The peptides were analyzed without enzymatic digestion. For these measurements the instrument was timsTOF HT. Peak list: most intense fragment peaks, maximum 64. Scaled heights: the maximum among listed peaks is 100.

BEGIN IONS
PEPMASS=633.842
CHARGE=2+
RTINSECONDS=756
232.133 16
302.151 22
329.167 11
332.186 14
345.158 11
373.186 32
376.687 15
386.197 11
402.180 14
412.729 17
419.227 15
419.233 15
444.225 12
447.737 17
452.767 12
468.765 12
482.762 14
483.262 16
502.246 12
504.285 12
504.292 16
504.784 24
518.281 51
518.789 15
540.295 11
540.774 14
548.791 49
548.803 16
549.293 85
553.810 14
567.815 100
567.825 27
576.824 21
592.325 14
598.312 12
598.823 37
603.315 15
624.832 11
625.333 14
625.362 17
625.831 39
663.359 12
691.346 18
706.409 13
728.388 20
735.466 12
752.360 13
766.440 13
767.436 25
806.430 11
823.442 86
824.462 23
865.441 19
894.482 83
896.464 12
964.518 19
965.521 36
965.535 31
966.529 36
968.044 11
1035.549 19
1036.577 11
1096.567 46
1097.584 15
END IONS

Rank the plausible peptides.
- AVMAAGARHGLVN - almost certain

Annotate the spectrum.
232.133 is y2 | 302.151 is b3 | 373.186 is b4 | 444.225 is b5 | 483.262 is y10²⁺ | 518.281 is b11²⁺ | 548.791 is y11²⁺ | 567.815 is b12²⁺ | 598.312 is y12²⁺ | 624.832 is parent-H2O²⁺ | 625.333 is parent-NH3²⁺ | 728.388 is b8 | 766.440 is y7 | 806.430 is y8-NH3 | 823.442 is y8 | 865.441 is b9 | 894.482 is y9 | 965.521 is y10 | 966.529 is y10 M+1 | 1035.549 is b11 | 1096.567 is y11

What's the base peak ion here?
Ion b12²⁺ is the peak at m/z 567.815: the first 12 residues (AVMAAGARHGLV), charge 2+.